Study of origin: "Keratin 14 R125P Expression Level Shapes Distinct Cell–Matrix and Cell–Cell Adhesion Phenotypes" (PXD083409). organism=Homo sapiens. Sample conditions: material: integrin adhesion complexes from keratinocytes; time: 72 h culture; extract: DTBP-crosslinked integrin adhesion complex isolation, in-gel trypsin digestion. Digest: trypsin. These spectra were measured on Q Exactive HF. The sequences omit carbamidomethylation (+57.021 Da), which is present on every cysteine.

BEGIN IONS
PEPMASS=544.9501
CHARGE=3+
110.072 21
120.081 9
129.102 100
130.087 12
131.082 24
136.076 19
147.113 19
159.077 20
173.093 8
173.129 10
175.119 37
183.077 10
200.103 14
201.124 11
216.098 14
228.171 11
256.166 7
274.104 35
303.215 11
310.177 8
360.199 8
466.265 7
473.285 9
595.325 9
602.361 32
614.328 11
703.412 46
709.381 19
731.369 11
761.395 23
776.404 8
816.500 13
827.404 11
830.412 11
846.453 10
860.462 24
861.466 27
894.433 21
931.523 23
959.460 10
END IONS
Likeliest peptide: SQVRPSDGPSQIAYK (90%)
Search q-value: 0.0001
Protein match: Envoplakin (EVPL, Q92817)
Protein positions: 772-786
Order taken from the database: S1-Q2, V3-G8, P9-A13
Annotation:
147.113 y1
310.177 y2
216.098 b2
827.404 b8
129.102 y1-H2O
130.087 y1-NH3
136.076 Imm-Y